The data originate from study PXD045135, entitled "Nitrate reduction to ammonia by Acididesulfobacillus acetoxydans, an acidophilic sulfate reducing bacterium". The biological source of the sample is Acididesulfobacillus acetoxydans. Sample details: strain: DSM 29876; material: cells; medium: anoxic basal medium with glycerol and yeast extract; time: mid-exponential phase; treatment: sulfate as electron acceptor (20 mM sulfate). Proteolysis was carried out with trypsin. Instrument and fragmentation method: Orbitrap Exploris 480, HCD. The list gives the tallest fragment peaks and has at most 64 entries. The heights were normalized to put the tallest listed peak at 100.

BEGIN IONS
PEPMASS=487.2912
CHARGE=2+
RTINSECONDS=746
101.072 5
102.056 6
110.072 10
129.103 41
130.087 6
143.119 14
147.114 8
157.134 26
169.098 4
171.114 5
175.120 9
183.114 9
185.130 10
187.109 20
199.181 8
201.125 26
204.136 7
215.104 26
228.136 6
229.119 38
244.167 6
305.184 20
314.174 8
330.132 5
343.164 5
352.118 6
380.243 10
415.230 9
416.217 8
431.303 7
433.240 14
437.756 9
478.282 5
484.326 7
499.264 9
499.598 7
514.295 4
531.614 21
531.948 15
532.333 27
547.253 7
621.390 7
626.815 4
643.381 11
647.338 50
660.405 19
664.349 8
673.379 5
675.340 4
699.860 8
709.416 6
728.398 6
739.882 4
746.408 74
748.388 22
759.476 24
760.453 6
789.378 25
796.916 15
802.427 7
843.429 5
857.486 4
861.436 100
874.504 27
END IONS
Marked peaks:
147.114 y1 +K
431.303 y4 +GKV
660.405 y6 +QT
759.476 y7 +V
380.243 y7^2
874.504 y8 +D
437.756 y8^2
215.104 b2 +VD
314.174 b3 +V
728.398 b7
129.103 y1-H2O
130.087 y1-NH3
643.381 y6-NH3
187.109 a2
478.282 precursor-H2O^2
343.164 DVQ internal
415.230 QTGK internal
101.072 immonium Q
Assignment: VDVQTGKVK
Confidence: 0.99
Alternative assignments: nothing close
Modified residues: none
Molecular formula: C42H76N12O14
Monoisotopic mass: 972.5604 Da
Precursor error: +7.6 ppm
Explained intensity: 26%
Backbone bonds with an ion: 6 of 8
From protein: Formate--tetrahydrofolate ligase (fhs, A0A8S0VVP6)
Residues: 575-583
Species: Acididesulfobacillus acetoxydans
Observed mass: 972.568 Da
Order taken from the database: Q4-T5, G6-K7